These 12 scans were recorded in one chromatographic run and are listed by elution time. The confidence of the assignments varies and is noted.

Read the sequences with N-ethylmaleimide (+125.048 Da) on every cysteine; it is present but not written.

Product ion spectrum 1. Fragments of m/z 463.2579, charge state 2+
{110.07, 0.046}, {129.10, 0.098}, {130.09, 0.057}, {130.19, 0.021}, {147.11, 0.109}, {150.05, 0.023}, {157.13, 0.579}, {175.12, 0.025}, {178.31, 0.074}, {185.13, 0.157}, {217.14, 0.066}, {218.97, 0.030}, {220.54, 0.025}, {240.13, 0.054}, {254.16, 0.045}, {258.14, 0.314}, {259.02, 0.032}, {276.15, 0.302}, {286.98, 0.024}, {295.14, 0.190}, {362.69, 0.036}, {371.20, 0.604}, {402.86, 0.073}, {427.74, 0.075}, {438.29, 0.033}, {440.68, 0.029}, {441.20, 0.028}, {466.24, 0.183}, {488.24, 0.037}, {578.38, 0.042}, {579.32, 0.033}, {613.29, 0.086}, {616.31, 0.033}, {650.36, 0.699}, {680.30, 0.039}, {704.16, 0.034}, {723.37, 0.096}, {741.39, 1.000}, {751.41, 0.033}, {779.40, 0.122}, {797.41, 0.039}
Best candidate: ALPRPDEK, probability 70%
Neutral mass: 924.501 Da
Annotation: y(6) at 741.39, b(6) at 650.36, y(6)^2+ at 371.20, a(2) at 157.13, y(2)-H2O at 258.14, y(2) at 276.15, internal PRPD at 466.24, b(2) at 185.13, b(7) at 779.40, y(1) at 147.11, y(1)-H2O at 129.10, y(6)-H2O at 723.37, y(7)^2+ at 427.74, y(1)-NH3 at 130.09, internal PR at 254.16, y(4) at 488.24, y(6)-NH3^2+ at 362.69

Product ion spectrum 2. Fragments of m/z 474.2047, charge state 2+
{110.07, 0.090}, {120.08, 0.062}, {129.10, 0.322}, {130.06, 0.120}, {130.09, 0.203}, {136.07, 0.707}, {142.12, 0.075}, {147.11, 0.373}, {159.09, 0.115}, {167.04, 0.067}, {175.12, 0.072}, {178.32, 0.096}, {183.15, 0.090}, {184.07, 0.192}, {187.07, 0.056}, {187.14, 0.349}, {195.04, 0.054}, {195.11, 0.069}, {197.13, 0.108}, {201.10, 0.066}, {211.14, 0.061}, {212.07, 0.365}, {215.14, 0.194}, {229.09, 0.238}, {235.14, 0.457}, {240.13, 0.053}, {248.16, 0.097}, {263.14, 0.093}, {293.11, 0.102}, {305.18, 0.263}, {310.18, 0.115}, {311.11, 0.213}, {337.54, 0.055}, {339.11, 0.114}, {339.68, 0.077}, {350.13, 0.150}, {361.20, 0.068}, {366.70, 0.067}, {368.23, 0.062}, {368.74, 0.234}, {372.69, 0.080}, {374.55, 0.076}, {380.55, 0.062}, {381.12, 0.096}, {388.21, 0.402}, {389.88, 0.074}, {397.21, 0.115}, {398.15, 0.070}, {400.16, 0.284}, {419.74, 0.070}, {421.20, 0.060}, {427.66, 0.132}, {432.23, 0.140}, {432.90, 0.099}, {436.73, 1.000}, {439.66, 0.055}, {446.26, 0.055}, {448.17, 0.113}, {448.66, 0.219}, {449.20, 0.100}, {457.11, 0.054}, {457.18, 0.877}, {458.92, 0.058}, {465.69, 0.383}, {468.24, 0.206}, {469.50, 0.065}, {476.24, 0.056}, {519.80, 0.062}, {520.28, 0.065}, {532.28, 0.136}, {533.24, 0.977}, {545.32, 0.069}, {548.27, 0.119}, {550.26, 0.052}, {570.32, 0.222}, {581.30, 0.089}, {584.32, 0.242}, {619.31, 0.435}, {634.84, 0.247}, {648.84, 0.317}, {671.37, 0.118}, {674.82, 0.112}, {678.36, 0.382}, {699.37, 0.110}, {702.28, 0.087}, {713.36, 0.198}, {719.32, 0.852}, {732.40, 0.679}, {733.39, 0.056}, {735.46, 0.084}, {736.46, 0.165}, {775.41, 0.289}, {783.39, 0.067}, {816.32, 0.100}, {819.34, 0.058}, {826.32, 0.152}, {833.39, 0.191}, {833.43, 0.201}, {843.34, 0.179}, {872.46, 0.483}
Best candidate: NNWCGTK, probability 85%
Modified residues: only the fixed ones | Molecular formula: C40H58N12O13S | Calculated mass: 946.3967 Da | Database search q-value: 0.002 | Neutral mass: 946.395 Da | Order not fixed by the main ion series: none
Annotation: y(4) at 533.24, y(5) at 719.32, parent-NH3^2+ at 465.69, y(1) at 147.11, b(2)-NH3 at 212.07, y(1)-H2O at 129.10, y(3) at 305.18, b(2) at 229.09, y(1)-NH3 at 130.09, imm. W at 159.09, y(6)-NH3 at 816.32, y(2) at 248.16, y(5)-NH3 at 702.28, b(3)-NH3 at 398.15, a(2) at 201.10
Likely also present: VYEGVPPPYDRK, charge 3, m/z 473.91; its peaks: b(2) at 263.14, b(4) at 449.20, b(5) at 548.27, y(4) at 581.30, y(5) at 678.36, y(6) at 775.41, y(7) at 872.46

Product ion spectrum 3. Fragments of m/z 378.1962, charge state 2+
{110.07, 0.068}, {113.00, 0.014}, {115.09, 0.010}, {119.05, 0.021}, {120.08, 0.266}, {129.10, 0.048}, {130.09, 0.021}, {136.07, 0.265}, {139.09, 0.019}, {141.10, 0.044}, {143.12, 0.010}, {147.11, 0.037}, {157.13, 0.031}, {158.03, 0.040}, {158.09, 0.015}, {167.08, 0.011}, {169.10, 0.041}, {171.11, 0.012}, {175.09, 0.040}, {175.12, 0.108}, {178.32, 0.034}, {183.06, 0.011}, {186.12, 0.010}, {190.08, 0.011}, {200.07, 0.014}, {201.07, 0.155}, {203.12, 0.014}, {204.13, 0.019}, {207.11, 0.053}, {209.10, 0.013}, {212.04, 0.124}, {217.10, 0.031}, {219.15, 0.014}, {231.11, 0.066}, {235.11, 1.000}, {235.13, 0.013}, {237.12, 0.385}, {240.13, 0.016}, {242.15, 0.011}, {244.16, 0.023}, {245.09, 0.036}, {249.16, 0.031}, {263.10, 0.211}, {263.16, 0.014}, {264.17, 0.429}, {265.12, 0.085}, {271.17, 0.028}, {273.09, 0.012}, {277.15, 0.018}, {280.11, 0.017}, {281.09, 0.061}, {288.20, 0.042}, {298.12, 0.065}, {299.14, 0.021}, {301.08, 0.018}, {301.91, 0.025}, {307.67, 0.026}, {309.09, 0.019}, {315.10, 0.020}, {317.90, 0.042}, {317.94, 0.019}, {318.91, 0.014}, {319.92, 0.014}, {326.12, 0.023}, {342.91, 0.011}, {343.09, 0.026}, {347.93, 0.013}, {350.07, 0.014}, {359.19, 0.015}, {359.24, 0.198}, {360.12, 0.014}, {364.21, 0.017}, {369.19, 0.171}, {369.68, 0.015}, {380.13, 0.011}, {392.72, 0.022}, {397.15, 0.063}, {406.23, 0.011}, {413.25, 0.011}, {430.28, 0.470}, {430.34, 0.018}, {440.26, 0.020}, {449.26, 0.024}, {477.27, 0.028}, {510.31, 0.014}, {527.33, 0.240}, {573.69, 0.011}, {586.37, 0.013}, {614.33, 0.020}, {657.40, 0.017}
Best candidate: no peptide assigned
Neutral mass: 754.378 Da

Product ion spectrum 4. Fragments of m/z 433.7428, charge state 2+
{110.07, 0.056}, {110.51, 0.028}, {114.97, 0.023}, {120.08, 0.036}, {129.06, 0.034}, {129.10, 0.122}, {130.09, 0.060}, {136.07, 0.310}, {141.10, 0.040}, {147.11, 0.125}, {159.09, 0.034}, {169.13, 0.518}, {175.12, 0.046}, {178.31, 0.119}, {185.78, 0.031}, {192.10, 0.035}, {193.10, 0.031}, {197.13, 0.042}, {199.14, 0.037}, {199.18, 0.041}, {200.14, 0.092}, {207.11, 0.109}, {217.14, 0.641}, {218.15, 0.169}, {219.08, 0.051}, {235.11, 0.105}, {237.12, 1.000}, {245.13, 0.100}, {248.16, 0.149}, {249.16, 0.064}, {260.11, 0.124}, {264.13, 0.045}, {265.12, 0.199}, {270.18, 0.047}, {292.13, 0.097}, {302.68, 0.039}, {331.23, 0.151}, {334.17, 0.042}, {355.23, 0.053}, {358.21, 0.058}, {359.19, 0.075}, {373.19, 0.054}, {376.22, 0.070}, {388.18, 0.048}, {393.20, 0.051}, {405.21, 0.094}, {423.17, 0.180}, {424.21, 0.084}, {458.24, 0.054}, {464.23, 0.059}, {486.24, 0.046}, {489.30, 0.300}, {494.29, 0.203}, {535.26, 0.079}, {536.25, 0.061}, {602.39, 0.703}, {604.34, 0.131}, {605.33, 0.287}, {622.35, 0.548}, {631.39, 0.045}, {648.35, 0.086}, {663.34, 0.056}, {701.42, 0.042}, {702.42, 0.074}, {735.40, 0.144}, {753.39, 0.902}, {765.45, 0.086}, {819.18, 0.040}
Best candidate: IMQYIAK, probability 95%
Modified residues: none | Molecular formula: C40H67N9O10S | Calculated mass: 865.4732 Da | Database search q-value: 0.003 | Neutral mass: 865.471 Da | Order not fixed by the main ion series: none
Annotation: y(6) at 753.39, a(2) at 217.14, y(5) at 622.35, imm. Y at 136.07, y(5)-NH3 at 605.33, y(4) at 494.29, internal MQY at 423.17, y(2) at 218.15, y(3) at 331.23, y(1) at 147.11, y(1)-H2O at 129.10, b(2) at 245.13, internal QYI at 405.21, y(2)-H2O at 200.14, b(4) at 536.25, y(1)-NH3 at 130.09, b(3) at 373.19
Likely also present: TYILQTK, charge 2, m/z 433.75; its peaks: y(2) at 248.16, b(2) at 265.12, y(3) at 376.22, y(4) at 489.30, y(5) at 602.39, y(6) at 765.45

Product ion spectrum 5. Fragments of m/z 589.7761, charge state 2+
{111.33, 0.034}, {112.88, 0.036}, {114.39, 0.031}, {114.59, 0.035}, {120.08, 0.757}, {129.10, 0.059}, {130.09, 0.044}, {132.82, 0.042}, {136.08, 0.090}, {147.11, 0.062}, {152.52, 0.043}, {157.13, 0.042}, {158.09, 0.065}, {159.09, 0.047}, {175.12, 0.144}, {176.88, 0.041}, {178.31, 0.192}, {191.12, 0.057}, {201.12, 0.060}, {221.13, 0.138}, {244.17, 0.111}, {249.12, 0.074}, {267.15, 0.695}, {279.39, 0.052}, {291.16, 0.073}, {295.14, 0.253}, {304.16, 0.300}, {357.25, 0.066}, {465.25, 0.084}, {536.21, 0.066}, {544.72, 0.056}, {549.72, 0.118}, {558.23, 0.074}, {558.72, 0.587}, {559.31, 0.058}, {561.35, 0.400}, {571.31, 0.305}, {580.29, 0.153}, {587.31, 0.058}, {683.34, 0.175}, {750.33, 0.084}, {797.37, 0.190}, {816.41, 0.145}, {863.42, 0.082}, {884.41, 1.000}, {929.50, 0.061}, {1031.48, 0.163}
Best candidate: FFSNGSTFSGK, probability 98%
Modified residues: none | Molecular formula: C54H75N13O17 | Calculated mass: 1177.5404 Da | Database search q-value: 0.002 | Neutral mass: 1177.538 Da | Order not fixed by the main ion series: G5-F8, S9-G10
Annotation: y(9) at 884.41, imm. F at 120.08, a(2) at 267.15, b(2) at 295.14, y(8) at 797.37, y(7) at 683.34, y(10) at 1031.48, internal TF-CO at 221.13, internal TF at 249.12, y(3) at 291.16, b(5)-NH3 at 536.21, y(1) at 147.11, y(1)-H2O at 129.10, y(1)-NH3 at 130.09

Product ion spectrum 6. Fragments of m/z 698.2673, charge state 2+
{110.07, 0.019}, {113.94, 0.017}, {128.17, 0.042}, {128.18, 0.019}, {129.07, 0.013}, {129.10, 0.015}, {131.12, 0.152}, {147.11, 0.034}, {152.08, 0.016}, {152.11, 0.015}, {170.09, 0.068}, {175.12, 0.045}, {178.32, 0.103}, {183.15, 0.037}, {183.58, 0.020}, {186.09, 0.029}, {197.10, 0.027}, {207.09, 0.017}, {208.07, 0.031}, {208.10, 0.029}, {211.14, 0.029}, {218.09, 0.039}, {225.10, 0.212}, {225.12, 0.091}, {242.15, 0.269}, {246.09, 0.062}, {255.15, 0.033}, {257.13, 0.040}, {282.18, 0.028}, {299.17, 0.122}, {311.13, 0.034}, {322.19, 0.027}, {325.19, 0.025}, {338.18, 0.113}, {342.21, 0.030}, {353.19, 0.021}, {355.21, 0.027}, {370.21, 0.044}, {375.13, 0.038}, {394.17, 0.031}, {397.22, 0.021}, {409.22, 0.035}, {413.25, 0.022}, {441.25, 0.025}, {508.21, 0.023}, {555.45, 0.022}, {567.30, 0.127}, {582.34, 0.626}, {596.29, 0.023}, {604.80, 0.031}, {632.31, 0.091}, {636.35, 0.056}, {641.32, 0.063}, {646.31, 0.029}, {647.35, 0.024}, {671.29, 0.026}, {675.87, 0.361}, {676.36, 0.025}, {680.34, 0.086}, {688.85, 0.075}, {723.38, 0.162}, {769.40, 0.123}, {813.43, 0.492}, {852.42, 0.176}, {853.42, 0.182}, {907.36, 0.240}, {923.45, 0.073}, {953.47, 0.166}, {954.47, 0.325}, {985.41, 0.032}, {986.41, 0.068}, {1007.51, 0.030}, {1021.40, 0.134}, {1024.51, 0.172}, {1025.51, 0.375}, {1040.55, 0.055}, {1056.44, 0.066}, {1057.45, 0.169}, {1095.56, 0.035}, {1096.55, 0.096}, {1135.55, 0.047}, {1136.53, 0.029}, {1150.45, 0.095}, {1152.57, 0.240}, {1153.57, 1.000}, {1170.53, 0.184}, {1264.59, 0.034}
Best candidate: NMENPEDCYR, probability 50%
Neutral mass: 1394.520 Da
Annotation: y(6) at 907.36, y(7) at 1021.40, y(2) at 338.18, y(8) at 1150.45, b(2) at 246.09, y(1) at 175.12, a(2) at 218.09, b(3) at 375.13
Likely also present: LQGAATESGASVFR, charge 2, m/z 697.36; its peaks: b(2) at 242.15, b(3) at 299.17, y(2) at 322.19, b(4) at 370.21, y(6) at 636.35, y(7) at 723.38, y(8) at 852.42, y(9) at 953.47, y(10) at 1024.51, y(12) at 1152.57

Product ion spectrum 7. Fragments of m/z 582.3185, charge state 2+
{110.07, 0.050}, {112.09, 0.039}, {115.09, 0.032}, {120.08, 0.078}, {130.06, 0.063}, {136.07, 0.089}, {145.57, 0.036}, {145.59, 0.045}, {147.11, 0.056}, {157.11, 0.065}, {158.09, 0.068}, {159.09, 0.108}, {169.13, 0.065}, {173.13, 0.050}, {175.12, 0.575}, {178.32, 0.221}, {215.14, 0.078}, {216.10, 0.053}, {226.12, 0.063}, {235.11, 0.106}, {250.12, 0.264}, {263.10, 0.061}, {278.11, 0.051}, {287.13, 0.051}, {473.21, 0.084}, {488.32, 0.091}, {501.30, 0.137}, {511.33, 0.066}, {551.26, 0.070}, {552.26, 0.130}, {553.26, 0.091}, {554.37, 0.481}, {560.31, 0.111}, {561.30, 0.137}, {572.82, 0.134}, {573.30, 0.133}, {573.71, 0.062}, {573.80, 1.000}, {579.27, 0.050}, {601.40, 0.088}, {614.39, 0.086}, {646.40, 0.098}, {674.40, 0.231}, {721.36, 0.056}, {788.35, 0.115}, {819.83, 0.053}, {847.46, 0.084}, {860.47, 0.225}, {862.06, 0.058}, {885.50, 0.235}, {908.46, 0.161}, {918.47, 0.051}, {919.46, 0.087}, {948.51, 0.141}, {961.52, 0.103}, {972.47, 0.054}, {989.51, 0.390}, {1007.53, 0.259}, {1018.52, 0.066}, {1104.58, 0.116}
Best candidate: RVGTFIWER, probability 95%
Modified residues: none | Molecular formula: C54H82N16O13 | Calculated mass: 1162.6247 Da | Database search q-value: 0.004 | Neutral mass: 1162.622 Da | Order not fixed by the main ion series: G3-F5
Annotation: parent-NH3^2+ at 573.80, y(1) at 175.12, b(8) at 989.51, y(8) at 1007.53, b(6) at 674.40, b(7) at 860.47, y(7) at 908.46, b(5) at 561.30, parent-H2O^2+ at 573.30, imm. W at 159.09, a(8) at 961.52, a(6) at 646.40, y(3)-NH3 at 473.21, imm. F at 120.08, y(1)-NH3 at 158.09, y(1)-H2O at 157.11, b(8)-NH3 at 972.47, y(2)-NH3 at 287.13, imm. R-NH3 at 112.09

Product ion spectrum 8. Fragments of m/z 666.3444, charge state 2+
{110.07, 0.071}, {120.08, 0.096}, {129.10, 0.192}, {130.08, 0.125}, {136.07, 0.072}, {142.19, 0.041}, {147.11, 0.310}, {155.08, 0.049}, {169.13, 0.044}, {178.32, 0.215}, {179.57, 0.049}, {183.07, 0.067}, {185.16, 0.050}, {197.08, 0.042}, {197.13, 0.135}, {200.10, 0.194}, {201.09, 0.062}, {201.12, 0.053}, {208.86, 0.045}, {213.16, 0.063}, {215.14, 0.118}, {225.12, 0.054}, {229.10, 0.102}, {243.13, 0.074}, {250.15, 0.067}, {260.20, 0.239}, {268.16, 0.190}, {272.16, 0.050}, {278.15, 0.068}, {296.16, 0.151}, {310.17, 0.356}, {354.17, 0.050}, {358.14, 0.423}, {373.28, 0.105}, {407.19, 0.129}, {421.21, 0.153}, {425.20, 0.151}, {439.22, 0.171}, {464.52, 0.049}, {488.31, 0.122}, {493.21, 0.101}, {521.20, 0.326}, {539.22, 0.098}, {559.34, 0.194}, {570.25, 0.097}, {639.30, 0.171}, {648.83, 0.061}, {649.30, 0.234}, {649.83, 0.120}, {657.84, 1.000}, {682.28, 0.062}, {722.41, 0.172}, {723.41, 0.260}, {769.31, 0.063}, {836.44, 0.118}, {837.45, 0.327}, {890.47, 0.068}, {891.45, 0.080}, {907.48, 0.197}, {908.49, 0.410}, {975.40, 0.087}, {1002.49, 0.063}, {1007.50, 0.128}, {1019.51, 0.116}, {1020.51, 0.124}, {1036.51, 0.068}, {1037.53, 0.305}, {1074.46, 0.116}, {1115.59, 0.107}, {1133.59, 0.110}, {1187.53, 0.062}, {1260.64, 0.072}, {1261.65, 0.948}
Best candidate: unknown
Neutral mass: 1330.674 Da

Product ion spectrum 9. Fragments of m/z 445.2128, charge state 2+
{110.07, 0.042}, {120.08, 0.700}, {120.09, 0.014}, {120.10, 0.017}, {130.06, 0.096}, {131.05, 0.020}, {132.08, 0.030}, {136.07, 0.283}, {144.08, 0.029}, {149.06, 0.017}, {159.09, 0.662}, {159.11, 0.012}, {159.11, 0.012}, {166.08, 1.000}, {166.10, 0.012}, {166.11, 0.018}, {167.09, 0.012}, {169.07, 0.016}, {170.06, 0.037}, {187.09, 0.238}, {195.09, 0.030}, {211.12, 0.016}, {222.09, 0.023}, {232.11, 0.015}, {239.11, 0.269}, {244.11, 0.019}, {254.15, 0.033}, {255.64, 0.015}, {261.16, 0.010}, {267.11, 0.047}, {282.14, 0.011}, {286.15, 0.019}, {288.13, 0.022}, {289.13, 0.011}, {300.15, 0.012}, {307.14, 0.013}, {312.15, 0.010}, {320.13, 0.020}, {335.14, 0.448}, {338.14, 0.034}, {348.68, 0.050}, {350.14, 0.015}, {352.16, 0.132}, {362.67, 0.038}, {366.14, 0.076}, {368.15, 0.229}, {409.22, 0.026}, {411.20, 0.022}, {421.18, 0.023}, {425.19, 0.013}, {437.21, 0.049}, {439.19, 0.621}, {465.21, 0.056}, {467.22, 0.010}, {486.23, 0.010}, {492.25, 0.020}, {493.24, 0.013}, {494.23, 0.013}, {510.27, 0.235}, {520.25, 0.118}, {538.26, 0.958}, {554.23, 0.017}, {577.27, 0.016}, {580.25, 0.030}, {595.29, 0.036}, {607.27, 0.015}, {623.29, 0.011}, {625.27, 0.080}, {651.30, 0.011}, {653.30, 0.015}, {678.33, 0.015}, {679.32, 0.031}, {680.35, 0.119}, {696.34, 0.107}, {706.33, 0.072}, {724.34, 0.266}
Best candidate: no reliable match
Neutral mass: 888.411 Da

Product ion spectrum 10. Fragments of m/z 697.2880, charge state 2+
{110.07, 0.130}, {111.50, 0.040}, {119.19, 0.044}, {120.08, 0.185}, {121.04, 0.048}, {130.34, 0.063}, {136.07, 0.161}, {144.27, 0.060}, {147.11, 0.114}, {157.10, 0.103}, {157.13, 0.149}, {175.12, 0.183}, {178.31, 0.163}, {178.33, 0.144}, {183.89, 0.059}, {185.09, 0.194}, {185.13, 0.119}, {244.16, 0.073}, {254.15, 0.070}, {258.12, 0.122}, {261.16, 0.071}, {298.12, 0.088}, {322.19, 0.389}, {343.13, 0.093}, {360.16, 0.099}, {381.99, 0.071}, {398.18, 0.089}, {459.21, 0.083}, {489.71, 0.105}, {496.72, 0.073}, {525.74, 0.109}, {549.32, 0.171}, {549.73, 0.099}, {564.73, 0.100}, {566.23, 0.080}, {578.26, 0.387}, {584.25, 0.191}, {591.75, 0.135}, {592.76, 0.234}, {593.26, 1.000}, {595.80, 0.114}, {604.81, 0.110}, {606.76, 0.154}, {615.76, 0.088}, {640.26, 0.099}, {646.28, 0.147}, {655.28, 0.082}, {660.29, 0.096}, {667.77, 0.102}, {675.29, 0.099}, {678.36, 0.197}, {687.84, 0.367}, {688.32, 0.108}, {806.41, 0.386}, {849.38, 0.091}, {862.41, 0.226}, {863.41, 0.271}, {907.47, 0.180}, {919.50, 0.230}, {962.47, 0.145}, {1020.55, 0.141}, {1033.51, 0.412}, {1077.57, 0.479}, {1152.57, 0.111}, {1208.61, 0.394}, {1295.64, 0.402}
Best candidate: no confident match
Neutral mass: 1392.561 Da

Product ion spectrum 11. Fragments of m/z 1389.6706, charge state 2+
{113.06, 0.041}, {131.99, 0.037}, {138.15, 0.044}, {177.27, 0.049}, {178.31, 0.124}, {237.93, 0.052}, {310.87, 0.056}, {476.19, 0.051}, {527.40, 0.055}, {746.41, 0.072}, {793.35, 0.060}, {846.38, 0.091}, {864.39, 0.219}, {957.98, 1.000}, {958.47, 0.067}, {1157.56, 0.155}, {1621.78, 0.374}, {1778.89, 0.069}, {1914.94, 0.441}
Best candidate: YWSDQLAPPVPAFSSPSSDGATAGTLR, probability 60%
Neutral mass: 2777.327 Da
Annotation: y(20)^2+ at 957.98, y(20) at 1914.94, y(17) at 1621.78, b(7) at 864.39, b(10) at 1157.56, b(7)-H2O at 846.38, y(8) at 746.41, b(6) at 793.35

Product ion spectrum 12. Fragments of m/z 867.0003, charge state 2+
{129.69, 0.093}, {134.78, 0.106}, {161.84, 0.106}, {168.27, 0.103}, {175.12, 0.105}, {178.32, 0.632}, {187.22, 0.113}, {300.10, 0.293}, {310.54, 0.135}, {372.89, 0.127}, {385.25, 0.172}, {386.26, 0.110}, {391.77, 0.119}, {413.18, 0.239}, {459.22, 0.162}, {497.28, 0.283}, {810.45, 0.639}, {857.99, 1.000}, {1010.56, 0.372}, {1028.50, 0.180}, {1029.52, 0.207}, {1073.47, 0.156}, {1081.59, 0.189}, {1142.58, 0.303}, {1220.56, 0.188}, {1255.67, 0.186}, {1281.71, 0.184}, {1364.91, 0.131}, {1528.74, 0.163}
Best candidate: QPIISLASLPPEALQR, probability 90%
Modified residues: none | Molecular formula: C78H133N21O23 | Calculated mass: 1731.9883 Da | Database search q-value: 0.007 | Neutral mass: 1731.986 Da | Order not fixed by the main ion series: Q1-I4, S5-L6, S8-L9, P10-Q15
Annotation: parent-H2O^2+ at 857.99, y(7) at 810.45, y(9) at 1010.56, y(10) at 1081.59, y(12) at 1281.71, y(1) at 175.12

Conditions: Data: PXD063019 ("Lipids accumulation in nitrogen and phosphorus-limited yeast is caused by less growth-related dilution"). The study's record names Yarrowia lipolytica and Rhodotorula toruloides. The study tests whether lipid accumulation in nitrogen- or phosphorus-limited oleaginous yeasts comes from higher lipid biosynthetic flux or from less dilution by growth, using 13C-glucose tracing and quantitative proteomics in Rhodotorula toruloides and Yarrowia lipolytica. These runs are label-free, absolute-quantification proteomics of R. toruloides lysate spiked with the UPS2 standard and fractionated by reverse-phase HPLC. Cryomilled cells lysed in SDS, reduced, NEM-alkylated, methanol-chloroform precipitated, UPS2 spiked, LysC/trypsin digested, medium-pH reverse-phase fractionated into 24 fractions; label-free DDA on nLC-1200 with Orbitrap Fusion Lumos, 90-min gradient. Experimental condition: strain: IFO0880; material: cells; method: label-free data-dependent acquisition, Orbitrap Fusion Lumos. The protease here was trypsin. How were the ions fragmented? By HCD.